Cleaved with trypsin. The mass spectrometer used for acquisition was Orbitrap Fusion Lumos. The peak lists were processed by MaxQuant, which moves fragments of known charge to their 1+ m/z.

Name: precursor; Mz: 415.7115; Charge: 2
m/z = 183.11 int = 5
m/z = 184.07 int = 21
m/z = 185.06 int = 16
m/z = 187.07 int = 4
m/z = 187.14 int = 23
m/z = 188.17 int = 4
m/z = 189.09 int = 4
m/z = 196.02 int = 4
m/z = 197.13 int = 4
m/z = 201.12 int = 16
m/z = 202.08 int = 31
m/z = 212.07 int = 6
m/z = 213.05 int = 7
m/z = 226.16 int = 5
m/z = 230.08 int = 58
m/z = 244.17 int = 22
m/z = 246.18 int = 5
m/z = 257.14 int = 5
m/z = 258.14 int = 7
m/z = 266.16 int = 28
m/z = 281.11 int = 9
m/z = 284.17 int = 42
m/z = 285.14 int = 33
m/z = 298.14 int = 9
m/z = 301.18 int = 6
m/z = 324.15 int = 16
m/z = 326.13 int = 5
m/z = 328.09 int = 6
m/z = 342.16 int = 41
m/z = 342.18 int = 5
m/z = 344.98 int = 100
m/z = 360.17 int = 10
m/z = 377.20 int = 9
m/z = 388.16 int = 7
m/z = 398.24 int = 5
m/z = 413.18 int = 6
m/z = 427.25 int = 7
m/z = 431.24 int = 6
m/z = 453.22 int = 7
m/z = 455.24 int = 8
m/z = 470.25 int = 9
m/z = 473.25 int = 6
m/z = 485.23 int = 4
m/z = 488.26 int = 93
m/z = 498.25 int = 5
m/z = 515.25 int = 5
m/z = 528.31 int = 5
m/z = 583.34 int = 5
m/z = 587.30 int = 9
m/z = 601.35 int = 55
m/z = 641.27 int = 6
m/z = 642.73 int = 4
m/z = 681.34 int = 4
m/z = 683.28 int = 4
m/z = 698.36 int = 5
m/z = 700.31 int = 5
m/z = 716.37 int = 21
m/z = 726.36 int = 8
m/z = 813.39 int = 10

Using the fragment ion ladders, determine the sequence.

The precursor sits at m/z 415.7115 with charge 2+, so the neutral mass is 829.408 Da.

Start at 19.018 (water plus a proton) and follow the y series from the C-terminus:
y2 284.17: +265.15 = a gap that could be H + K
y3 431.24: +147.07 = F
y4 488.26: +57.02 = G
y5 601.35: +113.09 = L/I
y6 716.37: +115.02 = D
Intact peptide (MH+) less the final y ion: 114.05 = N

These steps get as far as NDLGF<265.15>, leaving the gaps open. Any L could be I.

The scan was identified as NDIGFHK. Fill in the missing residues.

HK accounts for the 265.15 gap (calc. 265.154).
The peptide's calculated mass is 829.408 Da.

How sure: secure, 99%
Peak annotations:
202.08 a(2)
212.07 b(2)-18
213.05 b(2)-17
230.08 b(2)
266.16 y(2)-18
284.17 y(2)
301.18 y(5)^2+
326.13 b(3)-17
342.16 internal GFH
431.24 y(3)
455.24 internal IGFH
470.25 y(4)-18
488.26 y(4)
601.35 y(5)
698.36 y(6)-18
716.37 y(6)